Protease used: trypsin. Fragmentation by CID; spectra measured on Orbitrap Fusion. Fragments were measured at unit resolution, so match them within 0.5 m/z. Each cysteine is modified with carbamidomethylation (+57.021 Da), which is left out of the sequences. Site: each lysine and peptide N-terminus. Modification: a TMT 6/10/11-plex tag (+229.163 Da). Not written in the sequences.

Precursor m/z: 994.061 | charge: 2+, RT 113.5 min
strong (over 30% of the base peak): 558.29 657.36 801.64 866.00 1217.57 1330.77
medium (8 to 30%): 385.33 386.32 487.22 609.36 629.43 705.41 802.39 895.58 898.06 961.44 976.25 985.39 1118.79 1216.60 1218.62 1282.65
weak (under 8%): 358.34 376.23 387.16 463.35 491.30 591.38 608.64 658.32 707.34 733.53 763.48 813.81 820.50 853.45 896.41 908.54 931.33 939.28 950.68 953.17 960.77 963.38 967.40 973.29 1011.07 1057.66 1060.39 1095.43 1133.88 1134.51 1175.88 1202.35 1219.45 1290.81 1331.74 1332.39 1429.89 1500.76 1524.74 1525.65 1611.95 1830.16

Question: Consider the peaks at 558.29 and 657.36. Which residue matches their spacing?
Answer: Measured gap 99.07 versus residue mass 99.07: a match to valine (V).

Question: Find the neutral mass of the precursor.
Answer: 1986.107 Da, obtained as 2 × (m/z − 1.00728).

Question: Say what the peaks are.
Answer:
376.23 y1
463.35 y2
487.22 b2
558.29 b3
629.43 a4
657.36 b4
658.32 b4 13C
705.41 y4
802.39 y5-H2O
820.50 y5
853.45 b6
1134.51 y8
1216.60 y9-NH3
1282.65 b10
1330.77 y10
1331.74 y10 13C
1429.89 y11
1500.76 y12
1524.74 b12
1525.65 b12 13C

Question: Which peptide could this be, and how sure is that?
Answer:
  QEAVPVSNLDIESK: near certain, 99%